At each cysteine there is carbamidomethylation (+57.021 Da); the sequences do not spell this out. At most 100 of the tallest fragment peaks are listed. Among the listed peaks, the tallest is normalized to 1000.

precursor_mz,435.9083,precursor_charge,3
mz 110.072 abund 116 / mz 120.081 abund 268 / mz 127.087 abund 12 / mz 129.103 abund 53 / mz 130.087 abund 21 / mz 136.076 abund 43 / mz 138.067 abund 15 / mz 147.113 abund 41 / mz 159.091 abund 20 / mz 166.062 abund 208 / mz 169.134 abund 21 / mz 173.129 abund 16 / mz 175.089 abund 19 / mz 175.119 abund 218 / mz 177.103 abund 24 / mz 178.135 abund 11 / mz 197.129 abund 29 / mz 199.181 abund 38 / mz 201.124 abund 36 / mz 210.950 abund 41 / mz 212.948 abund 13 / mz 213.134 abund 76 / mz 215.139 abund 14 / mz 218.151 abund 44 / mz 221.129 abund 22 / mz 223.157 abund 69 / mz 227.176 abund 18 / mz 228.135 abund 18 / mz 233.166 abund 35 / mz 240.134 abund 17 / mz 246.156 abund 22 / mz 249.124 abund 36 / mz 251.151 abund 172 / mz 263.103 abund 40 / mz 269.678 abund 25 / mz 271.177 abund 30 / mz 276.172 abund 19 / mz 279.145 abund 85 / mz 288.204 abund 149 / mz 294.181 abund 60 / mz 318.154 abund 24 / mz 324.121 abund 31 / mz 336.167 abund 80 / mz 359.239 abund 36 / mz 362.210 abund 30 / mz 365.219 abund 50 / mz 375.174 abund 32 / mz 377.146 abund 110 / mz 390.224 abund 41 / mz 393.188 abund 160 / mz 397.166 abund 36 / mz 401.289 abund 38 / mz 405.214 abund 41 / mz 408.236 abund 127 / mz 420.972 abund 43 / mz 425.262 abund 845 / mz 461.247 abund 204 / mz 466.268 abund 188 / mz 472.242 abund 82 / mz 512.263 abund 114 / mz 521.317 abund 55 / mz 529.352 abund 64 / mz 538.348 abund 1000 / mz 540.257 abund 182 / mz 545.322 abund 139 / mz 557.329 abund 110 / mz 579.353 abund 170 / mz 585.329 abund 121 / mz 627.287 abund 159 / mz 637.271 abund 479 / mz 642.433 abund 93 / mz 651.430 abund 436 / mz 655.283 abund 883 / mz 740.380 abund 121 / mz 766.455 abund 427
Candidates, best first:
  (+27.99)-HLGGFDIIHLR	0.90
Elemental formula: C60H92N18O15
Calculated mass: 1304.6990 Da
Precursor error: +3.1 ppm
Matched intensity: 74%
Cleavages seen: 10 of 10
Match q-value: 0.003
From protein: 40S ribosomal protein S4 (TgIb.0120c, A0ABF7PGW4)
Residues: 201-211
Observed mass: 1304.703 Da
Residues the ladder does not order: none
Annotated peaks: 175.119 = y(1) | 288.204 = y(2) | 425.262 = y(3) | 213.134 = y(3)^2+ | 538.348 = y(4) | 269.678 = y(4)^2+ | 651.430 = y(5) | 766.455 = y(6) | 166.062 = b(1) | 279.145 = b(2) | 336.167 = b(3) | 393.188 = b(4) | 540.257 = b(5) | 655.283 = b(6) | 271.177 = y(2)-NH3 | 408.236 = y(3)-NH3 | 521.317 = y(4)-NH3 | 318.154 = b(3)-H2O | 375.174 = b(4)-H2O | 637.271 = b(6)-H2O | 138.067 = a(1) | 251.151 = a(2) | 512.263 = a(5) | 627.287 = a(6) | 199.181 = internal-II-CO | 227.176 = internal-II | 228.135 = internal-LGG | 263.103 = internal-FD | 377.146 = internal-GGFD | 110.072 = imm H | 120.081 = imm F

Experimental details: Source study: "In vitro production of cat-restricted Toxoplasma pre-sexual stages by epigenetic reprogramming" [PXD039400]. Species in the dataset: Homo sapiens and Toxoplasma gondii RH. Recorded for this sample: strain: RH AP2XII-1 mAID / AP2XI-2 mAID; material: infected human foreskin fibroblast cells; genotype: AP2XII-1 and AP2XI-2 conditional double knockdown (auxin-inducible degron); treatment: indole-3-acetic acid (AP2 depletion); time: 48 h; medium: DMEM with 10% fetal bovine serum. Protein digestion was performed with trypsin. These spectra were measured on Q Exactive HF.